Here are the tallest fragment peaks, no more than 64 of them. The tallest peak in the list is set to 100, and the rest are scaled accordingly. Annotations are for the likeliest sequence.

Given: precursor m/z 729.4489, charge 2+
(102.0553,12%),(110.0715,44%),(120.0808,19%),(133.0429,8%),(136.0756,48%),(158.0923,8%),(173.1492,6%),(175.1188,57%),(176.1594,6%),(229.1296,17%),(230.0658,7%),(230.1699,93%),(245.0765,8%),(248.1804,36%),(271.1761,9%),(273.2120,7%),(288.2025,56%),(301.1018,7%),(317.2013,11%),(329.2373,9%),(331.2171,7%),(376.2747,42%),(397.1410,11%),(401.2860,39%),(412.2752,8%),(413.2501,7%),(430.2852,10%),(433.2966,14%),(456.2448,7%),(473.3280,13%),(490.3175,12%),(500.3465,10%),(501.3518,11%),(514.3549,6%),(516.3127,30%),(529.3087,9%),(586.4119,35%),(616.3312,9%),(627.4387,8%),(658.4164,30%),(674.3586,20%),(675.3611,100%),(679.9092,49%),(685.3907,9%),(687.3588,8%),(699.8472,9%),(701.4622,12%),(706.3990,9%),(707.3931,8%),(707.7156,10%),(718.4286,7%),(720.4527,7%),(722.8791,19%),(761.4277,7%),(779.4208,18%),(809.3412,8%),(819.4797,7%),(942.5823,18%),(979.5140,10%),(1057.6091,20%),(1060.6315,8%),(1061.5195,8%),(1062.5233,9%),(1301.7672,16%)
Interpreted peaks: 230.1699 -> whole tag | 175.1188 -> y1 | 288.2025 -> y2 | 401.2860 -> y3 | 516.3127 -> y4 | 1057.6091 -> b8 | 942.5823 -> b7 | 271.1761 -> y2-NH3 | 529.3087 -> b8 2+ | 627.4387 -> b4 | 158.0923 -> y1-NH3 | 514.3549 -> b3
Peptide: (tmt)-KGVLSLDDLIR
Assignment confidence: fair
Measured neutral mass: 1456.883 Da

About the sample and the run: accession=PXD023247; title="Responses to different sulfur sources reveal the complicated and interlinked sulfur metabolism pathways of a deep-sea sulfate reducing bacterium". Organism of origin: Oceanidesulfovibrio marinus. Recorded for this sample: run type: fraction series; strain: CS1; material: cells. Digestion protease: trypsin. Precursors were fragmented using HCD; instrument: Q Exactive Plus.